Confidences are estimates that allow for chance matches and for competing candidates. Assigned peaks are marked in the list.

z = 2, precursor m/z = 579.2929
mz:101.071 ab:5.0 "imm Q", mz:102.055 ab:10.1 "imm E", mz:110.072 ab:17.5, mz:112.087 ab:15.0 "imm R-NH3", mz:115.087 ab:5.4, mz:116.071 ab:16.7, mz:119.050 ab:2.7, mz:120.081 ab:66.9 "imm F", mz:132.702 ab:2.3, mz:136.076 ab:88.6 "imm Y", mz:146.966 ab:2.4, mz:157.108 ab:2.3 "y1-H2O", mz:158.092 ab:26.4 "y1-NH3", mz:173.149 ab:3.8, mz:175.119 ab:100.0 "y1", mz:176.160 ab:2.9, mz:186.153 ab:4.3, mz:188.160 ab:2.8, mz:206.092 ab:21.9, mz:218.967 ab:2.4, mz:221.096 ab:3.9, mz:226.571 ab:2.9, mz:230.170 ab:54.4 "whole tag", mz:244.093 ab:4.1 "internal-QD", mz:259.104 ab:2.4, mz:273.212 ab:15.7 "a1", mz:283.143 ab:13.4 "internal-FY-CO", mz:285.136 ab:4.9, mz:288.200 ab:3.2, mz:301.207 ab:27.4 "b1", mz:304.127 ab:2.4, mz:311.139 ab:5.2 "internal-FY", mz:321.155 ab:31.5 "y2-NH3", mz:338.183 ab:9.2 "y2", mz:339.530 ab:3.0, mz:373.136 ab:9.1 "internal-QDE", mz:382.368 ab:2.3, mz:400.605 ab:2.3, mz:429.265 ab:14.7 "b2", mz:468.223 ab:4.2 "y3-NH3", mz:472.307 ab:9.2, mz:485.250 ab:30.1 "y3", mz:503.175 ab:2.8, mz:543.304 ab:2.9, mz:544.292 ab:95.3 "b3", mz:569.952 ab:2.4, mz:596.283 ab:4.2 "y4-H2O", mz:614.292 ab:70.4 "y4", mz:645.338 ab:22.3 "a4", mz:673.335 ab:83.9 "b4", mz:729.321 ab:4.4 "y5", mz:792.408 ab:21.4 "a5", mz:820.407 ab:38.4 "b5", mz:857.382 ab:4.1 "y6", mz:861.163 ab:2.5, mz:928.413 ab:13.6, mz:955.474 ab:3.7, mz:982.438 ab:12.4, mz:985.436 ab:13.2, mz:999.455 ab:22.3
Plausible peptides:
* (tmt)-AQDEFYR [0.99]
PTMs: a TMT 6/10/11-plex tag on the N-terminus
Monoisotopic mass: 1156.5716 Da
Precursor mass error: -0.3 ppm
Bond coverage: 6 of 6
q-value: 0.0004
From protein: Tyrosine-protein kinase CSK (CSK, P41240)
Cleavage: one end was not made by the enzyme
Order taken from the database: none

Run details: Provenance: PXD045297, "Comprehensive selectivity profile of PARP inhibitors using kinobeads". Taxonomy: Homo sapiens. Experimental condition: material: lysate mix of HEK293, K-562, HepG2 cells and placenta; method: kinobeads pull-down, TMT labelled. Enzyme used for proteolysis: trypsin.